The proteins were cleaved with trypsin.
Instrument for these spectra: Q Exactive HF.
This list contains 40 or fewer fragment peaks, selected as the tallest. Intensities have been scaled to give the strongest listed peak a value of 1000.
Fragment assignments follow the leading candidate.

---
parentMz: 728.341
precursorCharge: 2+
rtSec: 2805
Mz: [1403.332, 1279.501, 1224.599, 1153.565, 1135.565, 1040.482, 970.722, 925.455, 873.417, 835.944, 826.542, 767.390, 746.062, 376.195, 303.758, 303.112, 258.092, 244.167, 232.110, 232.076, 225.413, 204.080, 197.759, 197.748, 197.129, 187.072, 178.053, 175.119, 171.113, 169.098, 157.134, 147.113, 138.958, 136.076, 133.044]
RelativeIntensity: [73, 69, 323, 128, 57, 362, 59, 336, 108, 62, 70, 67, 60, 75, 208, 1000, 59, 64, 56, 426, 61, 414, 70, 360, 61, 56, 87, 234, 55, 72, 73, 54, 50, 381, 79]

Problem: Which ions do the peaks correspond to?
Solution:
y1: 175.119
y6: 767.390
y8: 925.455
y9: 1040.482
y10: 1153.565
y11: 1224.599
b2: 232.076
b3: 303.112
y10-18: 1135.565
a1: 133.044
a2: 204.080
imm Y: 136.076

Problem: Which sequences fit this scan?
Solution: C(+57.02)AALDGTIYC(+57.02)VGR
ID confidence: almost certain, 99%

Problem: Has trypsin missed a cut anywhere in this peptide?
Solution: Zero.